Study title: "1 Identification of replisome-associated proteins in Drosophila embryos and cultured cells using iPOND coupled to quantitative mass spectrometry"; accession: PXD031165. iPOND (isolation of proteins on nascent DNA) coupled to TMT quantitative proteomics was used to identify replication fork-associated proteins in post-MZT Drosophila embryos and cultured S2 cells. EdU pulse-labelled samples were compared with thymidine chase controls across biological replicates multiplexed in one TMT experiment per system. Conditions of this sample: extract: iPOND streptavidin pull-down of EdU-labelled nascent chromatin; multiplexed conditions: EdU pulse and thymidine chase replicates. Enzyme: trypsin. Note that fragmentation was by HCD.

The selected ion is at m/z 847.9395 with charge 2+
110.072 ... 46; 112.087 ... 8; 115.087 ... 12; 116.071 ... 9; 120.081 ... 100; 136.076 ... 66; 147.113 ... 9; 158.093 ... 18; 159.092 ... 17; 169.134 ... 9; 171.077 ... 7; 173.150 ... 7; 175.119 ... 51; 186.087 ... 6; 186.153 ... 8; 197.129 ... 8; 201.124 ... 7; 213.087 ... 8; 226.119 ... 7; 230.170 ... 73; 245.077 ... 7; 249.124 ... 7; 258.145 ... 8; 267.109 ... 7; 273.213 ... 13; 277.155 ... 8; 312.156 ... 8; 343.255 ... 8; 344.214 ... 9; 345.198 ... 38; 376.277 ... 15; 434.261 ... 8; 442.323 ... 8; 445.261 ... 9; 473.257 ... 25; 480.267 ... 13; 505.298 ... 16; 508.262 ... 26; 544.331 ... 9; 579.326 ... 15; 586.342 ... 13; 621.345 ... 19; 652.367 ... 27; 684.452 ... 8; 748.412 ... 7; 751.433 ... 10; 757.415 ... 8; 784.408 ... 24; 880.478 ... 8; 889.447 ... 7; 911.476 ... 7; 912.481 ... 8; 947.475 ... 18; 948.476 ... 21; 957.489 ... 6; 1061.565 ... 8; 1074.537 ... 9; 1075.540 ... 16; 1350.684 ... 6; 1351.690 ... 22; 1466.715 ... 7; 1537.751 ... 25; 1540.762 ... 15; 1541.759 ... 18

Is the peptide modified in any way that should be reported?
Yes. Modification entry: a TMT 6/10/11-plex tag on the N-terminus.

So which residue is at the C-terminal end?
It is arginine (R).

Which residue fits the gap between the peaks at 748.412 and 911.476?
It works out to 163.064, which fits tyrosine (Y) (residue mass 163.063).

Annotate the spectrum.
175.119 -> y1, 748.412 -> y7, 911.476 -> y8, 1074.537 -> y9, 1350.684 -> y11, 345.198 -> b1, 508.262 -> b2, 621.345 -> b3, 784.408 -> b4, 947.475 -> b5, 158.093 -> y1-NH3, 480.267 -> a2, 112.087 -> imm R-NH3, 120.081 -> imm F, 136.076 -> imm Y, 230.170 -> intact tag, 912.481 -> y8 isotope, 948.476 -> b5 isotope

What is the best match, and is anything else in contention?
1) [TMT6plex]-DYIYYLAFGNAR [near certain, 99%]

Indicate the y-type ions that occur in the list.
y1, y7, y8, y9 and y11.

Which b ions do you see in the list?
b1, b2, b3, b4 and b5.

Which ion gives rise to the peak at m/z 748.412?
That's y7 at m/z 748.412, in other words the last 7 residues (LAFGNAR), charge 1+.

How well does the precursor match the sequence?
That is an error of -1.3 ppm, since the calculated m/z is 847.9406.